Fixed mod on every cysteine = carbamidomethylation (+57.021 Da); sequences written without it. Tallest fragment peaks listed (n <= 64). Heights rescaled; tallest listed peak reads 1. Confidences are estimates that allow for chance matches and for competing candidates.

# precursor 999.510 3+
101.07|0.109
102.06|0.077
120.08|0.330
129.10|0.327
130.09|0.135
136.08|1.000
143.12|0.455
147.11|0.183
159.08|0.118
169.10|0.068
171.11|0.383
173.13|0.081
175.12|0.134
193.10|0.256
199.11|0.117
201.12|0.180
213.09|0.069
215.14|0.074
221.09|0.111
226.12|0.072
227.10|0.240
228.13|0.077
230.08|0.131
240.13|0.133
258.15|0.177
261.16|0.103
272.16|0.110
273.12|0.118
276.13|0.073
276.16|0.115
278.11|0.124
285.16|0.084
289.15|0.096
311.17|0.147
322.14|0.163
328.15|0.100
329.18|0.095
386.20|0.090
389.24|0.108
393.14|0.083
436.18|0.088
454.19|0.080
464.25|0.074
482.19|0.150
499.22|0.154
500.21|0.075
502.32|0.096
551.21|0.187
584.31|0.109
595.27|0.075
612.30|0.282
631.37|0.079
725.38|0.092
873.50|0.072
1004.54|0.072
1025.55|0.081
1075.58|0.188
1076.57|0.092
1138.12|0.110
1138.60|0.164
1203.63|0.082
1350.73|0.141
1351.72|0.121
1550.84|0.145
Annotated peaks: 147.11: y1 +K, 276.16: y2 +E, 389.24: y3 +I, 502.32: y4 +L, 631.37: y5 +E, 873.50: y7 +NK, 1004.54: y8 +M, 1075.58: y9 +A, 1203.63: y10 +Q, 1350.73: y11 +F, 1550.84: y13 +SL, 1138.12: y20^2, 171.11: b2 +AV, 272.16: b3 +T, 329.18: b4 +G, 129.10: y1-18, 130.09: y1-17, 258.15: y2-18, 311.17: b4-18, 143.12: a2, 159.08: internal-TG, 173.13: internal-VT-28, 193.10: internal-GY-28, 199.11: internal-PE-28, 201.12: internal-VT, 213.09: internal-DP, 221.09: internal-GY, 227.10: internal-PE, 228.13: internal-NI, 230.08: internal-ND, 261.16: internal-LF, 273.12: internal-TGN, 276.13: internal-FQ, 278.11: internal-YN, 285.16: internal-GNI, 322.14: internal-TGY, 328.15: internal-PET, 386.20: internal-TGNI, 393.14: internal-YND, 436.18: internal-TGYN, 499.22: internal-PETGN, 612.30: internal-PETGNI, 101.07: imm. Q, 102.06: imm. E, 120.08: imm. F, 136.08: imm. Y
Proposed peptide: AVTGYNDPETGNIISLFQAMNKELIEK via the M+1 peak
Probability correct: 0.60
Other possibilities: AVTGYNDPETGN[+0.9840]IISLFQAMNKELIEK (confidence 0.25)
The 1 Da shift has two readings: isotope or deamidation.
Species: Homo sapiens | Neutral mass: 2995.508 Da (M+1 peak)

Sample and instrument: The sample comes from Homo sapiens. The proteins had been digested by trypsin. The technique used to fragment the peptides was HCD.